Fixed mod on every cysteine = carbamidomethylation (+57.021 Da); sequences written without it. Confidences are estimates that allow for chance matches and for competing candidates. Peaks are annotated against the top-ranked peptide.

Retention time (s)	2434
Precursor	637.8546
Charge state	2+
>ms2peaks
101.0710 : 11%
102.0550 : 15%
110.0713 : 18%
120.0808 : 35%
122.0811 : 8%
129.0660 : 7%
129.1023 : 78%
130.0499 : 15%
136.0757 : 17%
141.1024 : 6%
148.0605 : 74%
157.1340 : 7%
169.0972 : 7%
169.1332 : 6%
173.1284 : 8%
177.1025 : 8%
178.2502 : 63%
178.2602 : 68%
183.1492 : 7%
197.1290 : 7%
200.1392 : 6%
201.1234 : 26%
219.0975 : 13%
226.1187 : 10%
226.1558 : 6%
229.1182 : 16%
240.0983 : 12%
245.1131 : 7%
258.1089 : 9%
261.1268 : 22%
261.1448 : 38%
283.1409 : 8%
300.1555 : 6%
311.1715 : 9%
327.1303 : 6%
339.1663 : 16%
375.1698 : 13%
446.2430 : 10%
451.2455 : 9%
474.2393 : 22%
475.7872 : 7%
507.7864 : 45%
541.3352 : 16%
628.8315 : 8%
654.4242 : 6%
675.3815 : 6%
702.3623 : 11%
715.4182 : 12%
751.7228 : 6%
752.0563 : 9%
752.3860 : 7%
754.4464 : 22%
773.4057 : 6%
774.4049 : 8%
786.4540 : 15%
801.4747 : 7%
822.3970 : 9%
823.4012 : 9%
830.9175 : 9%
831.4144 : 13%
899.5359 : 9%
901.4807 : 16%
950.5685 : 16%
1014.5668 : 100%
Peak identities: immonium E (102.0550), y1-H2O (130.0499), y1 (148.0605), b2-CH4SO (197.1290), b2 (261.1268), y2 (261.1448), internal-ALD (300.1555), b3-CH4SO (311.1715), b3 (375.1698), a4 (446.2430), b4 (474.2393), b9 2+ (507.7864), b6 (715.4182), b7 (786.4540), y7 (801.4747), b8 (899.5359), b9-CH4SO (950.5685), b9 (1014.5668)
Proposed peptide: LM(+15.99)NVKLALDIE (99%)
Modified residues: oxidation on M2
Formula: C56H99N13O18S
Theoretical neutral mass: 1273.6952 Da
Intensity explained: 39%
Cleavages seen: 8 of 10
Order taken from the database: L1-M2, K5-L6

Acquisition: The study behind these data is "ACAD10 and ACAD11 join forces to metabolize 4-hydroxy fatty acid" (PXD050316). The biological source of the sample is Homo sapiens. Conditions of this sample: material: cell lysate affinity pull-down; extract: anti-HA pull-down. Proteins were cut into peptides with Glu-C. MS instrument: Orbitrap Fusion Lumos | fragmentation: HCD.